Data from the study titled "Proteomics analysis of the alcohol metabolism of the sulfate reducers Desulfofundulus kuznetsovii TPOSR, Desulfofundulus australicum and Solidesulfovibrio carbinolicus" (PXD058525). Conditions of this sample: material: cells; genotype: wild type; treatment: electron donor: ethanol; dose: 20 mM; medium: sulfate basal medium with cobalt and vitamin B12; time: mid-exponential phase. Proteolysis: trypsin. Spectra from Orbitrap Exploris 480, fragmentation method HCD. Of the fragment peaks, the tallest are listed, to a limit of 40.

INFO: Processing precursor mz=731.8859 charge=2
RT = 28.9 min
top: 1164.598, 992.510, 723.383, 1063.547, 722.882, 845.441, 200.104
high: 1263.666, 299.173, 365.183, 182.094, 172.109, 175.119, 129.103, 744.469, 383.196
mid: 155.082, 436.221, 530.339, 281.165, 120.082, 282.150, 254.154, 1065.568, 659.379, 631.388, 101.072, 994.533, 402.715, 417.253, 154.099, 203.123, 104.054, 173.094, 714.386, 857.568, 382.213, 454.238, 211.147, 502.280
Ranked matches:
1. QAVTAFDAEIIER [99%]
Modifications: none; Theoretical neutral mass: 1461.7464 Da; Precursor mass error: +7.4 ppm; Share of listed intensity explained: 74%; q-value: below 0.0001; Protein match: DNA polymerase III subunit gamma/tau (dnaX, A0A4P6HKX7); Protein positions: 641-653; Order taken from the database: Q1-A2, D7-A8, E9-I10, I11-E12
Marked peaks:
101.072 → a1
120.082 → imm F
155.082 → int(TA-H2O)
172.109 → a2
173.094 → int(TA)
175.119 → y1
182.094 → b2-H2O
200.104 → b2
281.165 → b3-H2O
299.173 → b3
382.213 → b4-H2O
383.196 → b4-NH3
417.253 → y3
659.379 → y5
722.882 → precursor-H2O++
723.383 → precursor-H2O++ M+1
845.441 → y7
992.510 → y8
1063.547 → y9
1164.598 → y10
1263.666 → y11